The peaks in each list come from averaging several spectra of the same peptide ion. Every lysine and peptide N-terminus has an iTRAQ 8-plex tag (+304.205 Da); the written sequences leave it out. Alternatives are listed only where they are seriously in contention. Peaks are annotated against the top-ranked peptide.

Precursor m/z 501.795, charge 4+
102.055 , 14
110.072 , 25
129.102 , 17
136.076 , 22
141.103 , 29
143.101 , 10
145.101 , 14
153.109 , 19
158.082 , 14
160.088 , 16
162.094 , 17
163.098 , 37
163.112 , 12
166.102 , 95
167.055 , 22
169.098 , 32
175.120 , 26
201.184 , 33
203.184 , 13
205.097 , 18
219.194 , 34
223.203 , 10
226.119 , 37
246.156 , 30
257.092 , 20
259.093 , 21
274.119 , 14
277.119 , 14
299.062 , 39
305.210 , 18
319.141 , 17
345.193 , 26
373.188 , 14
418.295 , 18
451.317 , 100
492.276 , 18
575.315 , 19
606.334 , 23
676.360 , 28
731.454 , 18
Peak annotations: 102.055 imm(E) | 110.072 imm(H) | 305.210 intact tag | 418.295 b1 | 451.317 y1 | 492.276 b6++ | 606.334 b8++ | 676.360 b10-H2O++ | 731.454 b4
Likeliest peptide: LLAEHN(deam)LDASAIK
How sure: 90%
PTMs: deamidation on N6 | Elemental formula: C75[13C]14H150N22[15N]2O27 | Organism: Escherichia coli

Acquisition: organism=Escherichia coli. Tandem mass spectra were obtained by HCD.